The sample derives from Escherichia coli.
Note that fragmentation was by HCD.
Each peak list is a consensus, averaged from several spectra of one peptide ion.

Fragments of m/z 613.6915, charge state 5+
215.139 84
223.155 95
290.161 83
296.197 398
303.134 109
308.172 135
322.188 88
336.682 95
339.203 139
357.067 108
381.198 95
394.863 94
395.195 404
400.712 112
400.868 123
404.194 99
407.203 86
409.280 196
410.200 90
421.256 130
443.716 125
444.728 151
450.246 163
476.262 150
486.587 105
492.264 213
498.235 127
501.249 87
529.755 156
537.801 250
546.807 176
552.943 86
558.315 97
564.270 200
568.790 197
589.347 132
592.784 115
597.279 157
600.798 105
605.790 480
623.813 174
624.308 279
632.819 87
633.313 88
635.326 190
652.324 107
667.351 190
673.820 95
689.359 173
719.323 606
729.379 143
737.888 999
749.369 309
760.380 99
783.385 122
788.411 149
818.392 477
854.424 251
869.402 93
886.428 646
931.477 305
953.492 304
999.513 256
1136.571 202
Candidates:
#1 HAVIHNQSNGSTY[+79.9663]TPLQHIHNGQGAFR (60%)
#2 HAVIHNQSNGS[+79.9663]TYTPLQHIHNGQGAFR (20%)
#3 HAVIHNQSNGSTYT[+79.9663]PLQHIHNGQGAFR (5%)
Localization is not certain.
From protein: 2-oxoglutarate dehydrogenase E1 component (sucA, P0AFG3)
Position in protein: 627-653
Taxon: Escherichia coli
Peak annotations (top candidate): y2 = 322.188, y4 = 450.246, y6 = 635.326, y7 = 749.369, y8 = 886.428, y8 2+ = 443.716, y9 = 999.513, y10 = 1136.571, y10 2+ = 568.790, y11 2+ = 632.819, y12 2+ = 689.359, y13 2+ = 737.888, y13 3+ = 492.264, y14 2+ = 788.411, b3 = 308.172, b4 = 421.256, b5 = 558.315, b6 2+ = 336.682, b7 2+ = 400.712, b9 2+ = 501.249, b10 2+ = 529.755, y8-NH3 = 869.402, y11-NH3 2+ = 624.308, y13-NH3 2+ = 729.379, b3-H2O = 290.161, b7-NH3 = 783.385, b11-H2O 2+ = 564.270, PLQ internal = 339.203, QGAF internal = 404.194, PLQH internal = 476.262, PLQHI internal = 589.347, y11 2+ 13C = 633.313